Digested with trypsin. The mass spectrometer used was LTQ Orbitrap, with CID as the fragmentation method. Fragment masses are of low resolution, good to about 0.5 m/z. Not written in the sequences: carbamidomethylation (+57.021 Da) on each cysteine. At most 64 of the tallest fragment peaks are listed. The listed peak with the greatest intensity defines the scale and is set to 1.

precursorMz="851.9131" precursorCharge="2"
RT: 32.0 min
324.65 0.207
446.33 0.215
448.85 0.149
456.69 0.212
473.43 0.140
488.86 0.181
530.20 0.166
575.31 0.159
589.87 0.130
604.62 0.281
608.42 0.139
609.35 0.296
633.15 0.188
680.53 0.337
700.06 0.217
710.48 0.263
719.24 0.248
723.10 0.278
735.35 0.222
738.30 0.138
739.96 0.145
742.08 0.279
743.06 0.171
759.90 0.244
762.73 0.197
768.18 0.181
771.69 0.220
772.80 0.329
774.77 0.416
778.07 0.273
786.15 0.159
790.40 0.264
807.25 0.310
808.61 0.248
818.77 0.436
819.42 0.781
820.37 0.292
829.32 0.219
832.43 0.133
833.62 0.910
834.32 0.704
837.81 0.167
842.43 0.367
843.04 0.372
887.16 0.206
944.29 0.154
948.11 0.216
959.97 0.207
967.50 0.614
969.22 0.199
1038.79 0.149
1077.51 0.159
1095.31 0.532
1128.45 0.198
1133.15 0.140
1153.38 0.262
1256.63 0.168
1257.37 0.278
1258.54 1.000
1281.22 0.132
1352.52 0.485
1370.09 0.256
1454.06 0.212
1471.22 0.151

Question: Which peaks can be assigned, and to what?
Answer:
446.33,y4
609.35,y5
967.50,y9
1095.31,y10
1258.54,y11
808.61,y15^2
608.42,b6
1257.37,b12
719.24,b7-NH3
1352.52,b13-H2O
680.53,y6 or y12^2
1077.51,b11-NH3 or y10-H2O
843.04,parent-H2O^2

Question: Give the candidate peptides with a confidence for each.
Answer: SNAATYQDATAYLTGR
Reliability: 99%
Other contenders: -

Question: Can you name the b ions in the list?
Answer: b6 and b12.

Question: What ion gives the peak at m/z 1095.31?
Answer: The signal at m/z 1095.31 corresponds to y10, namely the last 10 residues (QDATAYLTGR), charge 1+.

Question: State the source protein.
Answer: Peptidoglycan hydrolase (C8U37_109147, A0A2T5IKN3), residues 183 to 198.